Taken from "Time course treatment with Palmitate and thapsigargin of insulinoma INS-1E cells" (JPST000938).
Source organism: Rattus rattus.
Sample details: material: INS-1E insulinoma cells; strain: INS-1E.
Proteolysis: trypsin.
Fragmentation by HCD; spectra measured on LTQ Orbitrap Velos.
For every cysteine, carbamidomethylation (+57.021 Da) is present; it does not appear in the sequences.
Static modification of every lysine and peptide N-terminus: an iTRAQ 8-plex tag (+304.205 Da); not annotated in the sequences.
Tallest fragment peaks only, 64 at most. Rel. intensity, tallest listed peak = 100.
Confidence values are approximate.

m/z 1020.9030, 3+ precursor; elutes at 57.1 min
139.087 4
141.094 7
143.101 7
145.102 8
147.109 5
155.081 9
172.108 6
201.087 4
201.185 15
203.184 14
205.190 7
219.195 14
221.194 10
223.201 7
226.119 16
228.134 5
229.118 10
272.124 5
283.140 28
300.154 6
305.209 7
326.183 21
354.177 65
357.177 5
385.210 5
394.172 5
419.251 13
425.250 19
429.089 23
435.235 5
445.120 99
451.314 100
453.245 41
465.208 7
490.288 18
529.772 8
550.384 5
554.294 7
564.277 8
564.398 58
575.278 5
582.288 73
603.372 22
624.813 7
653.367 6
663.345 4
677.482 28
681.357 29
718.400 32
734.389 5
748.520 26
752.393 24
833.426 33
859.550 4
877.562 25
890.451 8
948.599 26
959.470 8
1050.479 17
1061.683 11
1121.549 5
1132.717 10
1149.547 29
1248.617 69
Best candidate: NAIDDGCVVPGAGAVEVALAEALIK
Posterior probability: 0.99
Elemental formula: C120[13C]14H226N34[15N]2O42S
Calculated monoisotopic mass: 3059.6786 Da
Backbone bonds with an ion: 17 of 24
From protein: T-complex protein 1 subunit zeta (Cct6a, F7ELS2)
Protein positions: 432-456
Order not shown by the fragments: P10-V17
Identified fragments: 451.314 [y(1)]; 564.398 [y(2)]; 677.482 [y(3)]; 748.520 [y(4)]; 877.562 [y(5)]; 948.599 [y(6)]; 1061.683 [y(7)]; 1132.717 [y(8)]; 419.251 [b(1)]; 490.288 [b(2)]; 603.372 [b(3)]; 718.400 [b(4)]; 833.426 [b(5)]; 890.451 [b(6)]; 1050.479 [b(7)]; 1149.547 [b(8)]; 1248.617 [b(9)]; 859.550 [y(5)-H2O]; 1121.549 [a(8)]; 155.081 [int. PG]; 201.087 [int. AE]; 226.119 [int. PGA]; 228.134 [int. GAV]; 229.118 [int. ID]; 272.124 [int. AEA]; 283.140 [int. PGAG]; 300.154 [int. AID]; 354.177 [int. PGAGA]; 357.177 [int. GAVE]; 385.210 [int. ALAE]; 453.245 [int. PGAGAV]; 305.209 [cleaved tag]